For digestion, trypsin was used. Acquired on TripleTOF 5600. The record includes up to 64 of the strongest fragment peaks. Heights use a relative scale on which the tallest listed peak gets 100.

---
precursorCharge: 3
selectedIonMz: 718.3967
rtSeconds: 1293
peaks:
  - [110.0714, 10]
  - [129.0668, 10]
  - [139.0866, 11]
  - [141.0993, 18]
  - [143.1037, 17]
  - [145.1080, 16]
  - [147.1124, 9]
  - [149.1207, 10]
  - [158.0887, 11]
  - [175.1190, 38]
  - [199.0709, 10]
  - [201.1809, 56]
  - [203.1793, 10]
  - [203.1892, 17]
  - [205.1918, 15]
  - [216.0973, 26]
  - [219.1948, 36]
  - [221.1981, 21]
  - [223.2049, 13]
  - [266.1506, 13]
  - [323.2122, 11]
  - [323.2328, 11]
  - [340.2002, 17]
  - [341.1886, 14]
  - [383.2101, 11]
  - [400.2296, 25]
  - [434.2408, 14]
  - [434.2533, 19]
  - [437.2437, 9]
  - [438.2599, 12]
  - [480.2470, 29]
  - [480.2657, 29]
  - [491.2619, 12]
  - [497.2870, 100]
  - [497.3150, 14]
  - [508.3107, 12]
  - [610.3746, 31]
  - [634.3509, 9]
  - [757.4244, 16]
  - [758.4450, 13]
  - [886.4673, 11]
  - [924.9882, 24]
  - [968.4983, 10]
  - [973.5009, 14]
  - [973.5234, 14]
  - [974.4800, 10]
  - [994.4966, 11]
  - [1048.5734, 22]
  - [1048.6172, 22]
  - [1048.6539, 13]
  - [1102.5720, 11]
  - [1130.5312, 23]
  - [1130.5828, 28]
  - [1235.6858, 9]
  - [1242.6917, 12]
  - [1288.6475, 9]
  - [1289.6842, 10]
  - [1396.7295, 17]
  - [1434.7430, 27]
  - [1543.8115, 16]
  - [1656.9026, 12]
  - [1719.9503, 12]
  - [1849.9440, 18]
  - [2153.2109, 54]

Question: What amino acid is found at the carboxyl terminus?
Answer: Arginine, R.

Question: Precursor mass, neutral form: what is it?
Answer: A neutral mass of 2152.168 Da follows from (m/z − 1.00728) × 3.

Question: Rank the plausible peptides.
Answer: [iTRAQ8plex]-EGK[iTRAQ8plex]QESEFLPPAGR 99%

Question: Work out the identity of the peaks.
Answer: 175.1190 -> y1, 266.1506 -> int. PPA, 383.2101 -> y4-NH3, 400.2296 -> y4, 434.2533 -> b1, 480.2657 -> y5-NH3, 497.2870 -> y5, 610.3746 -> y6, 634.3509 -> b6²⁺, 757.4244 -> y7, 886.4673 -> y8, 973.5009 -> y9, 1102.5720 -> y10, 1396.7295 -> b7, 1543.8115 -> b8, 1656.9026 -> b9, 1719.9503 -> y13

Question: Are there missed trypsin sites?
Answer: It contains 1, located after K3.

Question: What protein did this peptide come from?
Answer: Protein transport protein Sec31A (SEC31A, A0ABI7YAX8), residues 546 to 559.

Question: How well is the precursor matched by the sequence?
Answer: Calc. m/z 718.3985, error -2.6 ppm.

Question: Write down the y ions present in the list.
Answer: y1, y4, y5, y6, y7, y8, y9, y10 and y13.